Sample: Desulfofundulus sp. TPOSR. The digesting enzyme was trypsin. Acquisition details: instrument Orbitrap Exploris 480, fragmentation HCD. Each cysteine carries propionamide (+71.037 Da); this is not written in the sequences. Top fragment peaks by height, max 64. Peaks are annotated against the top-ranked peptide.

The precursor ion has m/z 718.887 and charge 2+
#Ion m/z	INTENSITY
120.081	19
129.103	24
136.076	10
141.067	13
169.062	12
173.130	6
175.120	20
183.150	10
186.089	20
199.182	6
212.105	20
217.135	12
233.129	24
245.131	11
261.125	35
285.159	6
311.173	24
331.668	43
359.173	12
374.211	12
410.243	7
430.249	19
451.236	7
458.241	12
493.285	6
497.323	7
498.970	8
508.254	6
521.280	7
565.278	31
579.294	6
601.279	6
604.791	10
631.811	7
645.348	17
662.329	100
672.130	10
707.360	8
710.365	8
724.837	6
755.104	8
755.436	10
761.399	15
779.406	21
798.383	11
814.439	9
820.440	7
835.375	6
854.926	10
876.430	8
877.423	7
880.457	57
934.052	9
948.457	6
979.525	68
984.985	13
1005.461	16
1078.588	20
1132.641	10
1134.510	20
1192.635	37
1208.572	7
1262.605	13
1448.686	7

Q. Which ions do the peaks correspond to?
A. [(175.120, "y1"), (451.236, "y3"), (579.294, "y4"), (779.406, "y6"), (880.457, "y7"), (979.525, "y8"), (1078.588, "y9"), (1192.635, "y10"), (645.348, "y11 2+"), (245.131, "b2"), (359.173, "b3"), (458.241, "b4"), (761.399, "y6-H2O"), (217.135, "a2"), (430.249, "a4"), (710.365, "p-NH3 2+"), (311.173, "internal-PNV"), (410.243, "internal-PNVV"), (120.081, "immonium F")]

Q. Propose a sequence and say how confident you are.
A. FPNVVTSLQFER
ID confidence: confident, 99%
Other contenders: none
Likely co-fragmented peptide: ANPYIFWKEEDVPGGFER [z=3] - b2 186.089, y4 508.254, y5 565.278, y6 662.329, y9 1005.461, y10 1134.510, y11 1262.605, y12 1448.686